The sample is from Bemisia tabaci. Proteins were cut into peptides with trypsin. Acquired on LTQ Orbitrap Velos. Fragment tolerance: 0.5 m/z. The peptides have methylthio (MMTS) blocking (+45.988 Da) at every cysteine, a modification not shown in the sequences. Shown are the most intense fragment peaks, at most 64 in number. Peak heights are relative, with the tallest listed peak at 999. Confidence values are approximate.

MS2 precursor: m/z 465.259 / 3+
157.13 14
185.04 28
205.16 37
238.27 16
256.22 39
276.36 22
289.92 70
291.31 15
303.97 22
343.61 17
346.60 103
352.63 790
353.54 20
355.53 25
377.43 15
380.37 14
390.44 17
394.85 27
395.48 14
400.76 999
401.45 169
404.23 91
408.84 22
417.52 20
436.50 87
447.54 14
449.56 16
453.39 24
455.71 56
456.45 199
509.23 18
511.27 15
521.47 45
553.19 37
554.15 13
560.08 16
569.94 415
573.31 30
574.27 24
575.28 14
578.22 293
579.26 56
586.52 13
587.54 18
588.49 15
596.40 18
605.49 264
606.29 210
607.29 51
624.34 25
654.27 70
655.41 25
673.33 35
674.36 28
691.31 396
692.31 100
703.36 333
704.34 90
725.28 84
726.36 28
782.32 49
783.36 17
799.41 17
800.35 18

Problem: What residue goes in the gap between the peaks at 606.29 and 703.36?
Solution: A gap of 97.07 fits proline (P), residue mass 97.05.

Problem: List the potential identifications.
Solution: SPAPPQLPPGPHAK (prob. 99%)

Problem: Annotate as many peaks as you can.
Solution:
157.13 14 unassigned
185.04 28 b2
205.16 37 unassigned
238.27 16 unassigned
256.22 39 b3
276.36 22 unassigned
289.92 70 unassigned
291.31 15 unassigned
303.97 22 unassigned
343.61 17 unassigned
346.60 103 b7 2+
352.63 790 y7 2+
353.54 20 unassigned
355.53 25 unassigned
377.43 15 unassigned
380.37 14 unassigned
390.44 17 unassigned
394.85 27 b8 2+
395.48 14 unassigned
400.76 999 unassigned
401.45 169 unassigned
404.23 91 y12 3+
408.84 22 y8 2+
417.52 20 unassigned
436.50 87 y13 3+
447.54 14 unassigned
449.56 16 unassigned
453.39 24 unassigned
455.71 56 unassigned
456.45 199 unassigned
509.23 18 unassigned
511.27 15 unassigned
521.47 45 y10 2+
553.19 37 unassigned
554.15 13 unassigned
560.08 16 unassigned
569.94 415 y11 2+
573.31 30 unassigned
574.27 24 unassigned
575.28 14 unassigned
578.22 293 b6
579.26 56 b6 M+1
586.52 13 unassigned
587.54 18 unassigned
588.49 15 unassigned
596.40 18 unassigned
605.49 264 y12 2+
606.29 210 y6
607.29 51 y6 M+1
624.34 25 b13 2+
654.27 70 unassigned
655.41 25 unassigned
673.33 35 b7-H2O
674.36 28 unassigned
691.31 396 b7
692.31 100 b7 M+1
703.36 333 y7
704.34 90 y7 M+1
725.28 84 unassigned
726.36 28 unassigned
782.32 49 unassigned
783.36 17 unassigned
799.41 17 unassigned
800.35 18 unassigned